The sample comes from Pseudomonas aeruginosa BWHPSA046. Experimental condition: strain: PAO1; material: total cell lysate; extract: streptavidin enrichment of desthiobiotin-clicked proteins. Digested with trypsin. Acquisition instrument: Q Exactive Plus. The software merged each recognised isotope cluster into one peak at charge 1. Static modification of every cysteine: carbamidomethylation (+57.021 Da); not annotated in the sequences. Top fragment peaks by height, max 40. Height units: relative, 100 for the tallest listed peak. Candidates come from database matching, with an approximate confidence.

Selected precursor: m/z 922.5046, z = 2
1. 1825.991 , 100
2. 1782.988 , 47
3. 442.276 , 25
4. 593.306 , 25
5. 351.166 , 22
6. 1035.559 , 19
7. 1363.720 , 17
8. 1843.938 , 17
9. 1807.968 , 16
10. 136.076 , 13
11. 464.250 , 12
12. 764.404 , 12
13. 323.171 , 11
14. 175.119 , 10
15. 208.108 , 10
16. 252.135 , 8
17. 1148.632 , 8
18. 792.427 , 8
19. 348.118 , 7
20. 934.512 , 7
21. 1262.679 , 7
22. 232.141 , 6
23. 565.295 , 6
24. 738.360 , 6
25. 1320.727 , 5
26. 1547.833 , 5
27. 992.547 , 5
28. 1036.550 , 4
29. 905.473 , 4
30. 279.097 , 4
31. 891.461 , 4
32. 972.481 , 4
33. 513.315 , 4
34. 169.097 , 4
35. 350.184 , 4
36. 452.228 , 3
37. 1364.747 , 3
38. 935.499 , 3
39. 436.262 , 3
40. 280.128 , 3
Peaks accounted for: 593.306 is y5; 351.166 is b4-NH3; 1035.559 is y9; 1363.720 is y12; 136.076 is imm. Y; 464.250 is b5-NH3; 764.404 is y6; 175.119 is y1; 208.108 is b2-H2O; 1148.632 is y10; 792.427 is b8-NH3; 934.512 is y8; 1262.679 is y11; 232.141 is y2; 565.295 is b6-NH3; 1547.833 is y14; 169.097 is int(PA); 350.184 is b4-H2O; 280.128 is b3-NH3
Candidates, best first:
1. QPAALTNLTGIK[Carbamyl]PTYGR (0.90)
Modifications: carbamylation on K12; Molecular formula: C81H134N24O25; Theoretical neutral mass: 1842.9952 Da; Backbone bonds with an ion: 10 of 16; Protein: Glutamyl-tRNA(Gln) amidotransferase subunit A (gatA, Q9HVT8); Species: Pseudomonas aeruginosa; Measured neutral mass: 1842.995 Da; Order not fixed by the main ion series: Q1-A3, A4-L5, G10-I11, P13-Y15